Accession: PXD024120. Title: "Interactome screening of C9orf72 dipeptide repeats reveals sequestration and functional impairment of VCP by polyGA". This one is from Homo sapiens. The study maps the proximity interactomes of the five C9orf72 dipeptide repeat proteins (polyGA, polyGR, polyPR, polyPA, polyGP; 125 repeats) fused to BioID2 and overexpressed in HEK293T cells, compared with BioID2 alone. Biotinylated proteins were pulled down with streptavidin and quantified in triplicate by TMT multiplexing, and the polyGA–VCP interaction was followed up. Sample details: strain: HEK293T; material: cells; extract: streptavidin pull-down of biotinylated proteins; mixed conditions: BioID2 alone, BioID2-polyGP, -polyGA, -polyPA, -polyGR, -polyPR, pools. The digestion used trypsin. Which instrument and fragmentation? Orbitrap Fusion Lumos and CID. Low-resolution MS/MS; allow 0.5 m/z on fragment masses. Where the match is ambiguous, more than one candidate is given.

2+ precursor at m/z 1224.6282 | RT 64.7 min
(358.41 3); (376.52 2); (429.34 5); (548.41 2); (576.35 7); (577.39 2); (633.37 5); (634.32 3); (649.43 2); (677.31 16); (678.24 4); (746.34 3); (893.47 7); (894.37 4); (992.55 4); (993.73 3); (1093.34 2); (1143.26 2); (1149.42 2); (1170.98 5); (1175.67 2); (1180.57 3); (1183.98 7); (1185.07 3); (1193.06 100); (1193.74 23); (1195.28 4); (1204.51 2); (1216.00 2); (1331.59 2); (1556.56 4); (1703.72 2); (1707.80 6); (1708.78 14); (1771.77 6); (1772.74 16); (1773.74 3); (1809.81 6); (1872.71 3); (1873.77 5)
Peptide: [TMT6plex]-QAFTPSSTMM[Oxidation]EVFLQEK[TMT6plex] - highly likely; alternatively [TMT6plex]-QAFTPSSTM[Oxidation]MEVFLQEK[TMT6plex] - less likely
Too few site-determining ions to place the modification firmly.
Modifications: a TMT 6/10/11-plex tag on the N-terminus, oxidation on M10 and a TMT 6/10/11-plex tag on K17; Calculated mass: 2447.2482 Da; Error: -2.6 ppm; Share of listed intensity explained: 25%; Source protein: Ubiquitin-associated protein 2-like (UBAP2L, Q14157); Protein's organism: Homo sapiens
Marked peaks for the first candidate: 429.34 (b2); 548.41 (a3); 576.35 (b3); 577.39 (b3 M+1); 633.37 (y3); 649.43 (a4); 677.31 (b4); 678.24 (b4 M+1); 893.47 (y5); 894.37 (y5 M+1); 992.55 (y6); 993.73 (y6 M+1); 1180.57 (b9); 1771.77 (y13); 1872.71 (y14)